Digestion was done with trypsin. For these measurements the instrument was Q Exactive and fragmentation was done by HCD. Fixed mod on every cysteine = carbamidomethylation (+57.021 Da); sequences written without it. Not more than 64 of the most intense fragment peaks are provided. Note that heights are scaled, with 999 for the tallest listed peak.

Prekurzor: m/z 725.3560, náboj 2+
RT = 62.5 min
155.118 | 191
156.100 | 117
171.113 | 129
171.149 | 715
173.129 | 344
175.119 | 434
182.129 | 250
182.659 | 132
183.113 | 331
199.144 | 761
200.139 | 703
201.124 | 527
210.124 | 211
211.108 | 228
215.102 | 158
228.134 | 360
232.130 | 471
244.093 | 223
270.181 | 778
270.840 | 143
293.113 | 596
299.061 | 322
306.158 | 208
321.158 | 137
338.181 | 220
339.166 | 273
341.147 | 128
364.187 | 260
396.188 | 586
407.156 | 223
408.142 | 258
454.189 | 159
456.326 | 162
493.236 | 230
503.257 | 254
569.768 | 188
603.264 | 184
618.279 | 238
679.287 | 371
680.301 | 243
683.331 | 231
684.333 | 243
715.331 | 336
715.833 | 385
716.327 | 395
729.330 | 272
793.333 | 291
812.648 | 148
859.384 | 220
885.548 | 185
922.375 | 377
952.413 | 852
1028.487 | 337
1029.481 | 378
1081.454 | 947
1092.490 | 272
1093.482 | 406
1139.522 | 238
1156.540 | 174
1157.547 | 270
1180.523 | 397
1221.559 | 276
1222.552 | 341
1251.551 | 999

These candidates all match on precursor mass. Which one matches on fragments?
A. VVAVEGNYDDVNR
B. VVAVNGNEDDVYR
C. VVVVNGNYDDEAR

Option: A; peptide: VVAVEGNYDDVNR. Matched b and y ions stand at 9 for A, 7 for B and 3 for C.

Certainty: very likely, 90%
Peak labels: {"1251.551": "y11", "1081.454": "y9", "952.413": "y8", "270.181": "b3", "199.144": "b2", "171.149": "a2", "175.119": "y1", "1180.523": "y10", "503.257": "y4", "618.279": "y5"}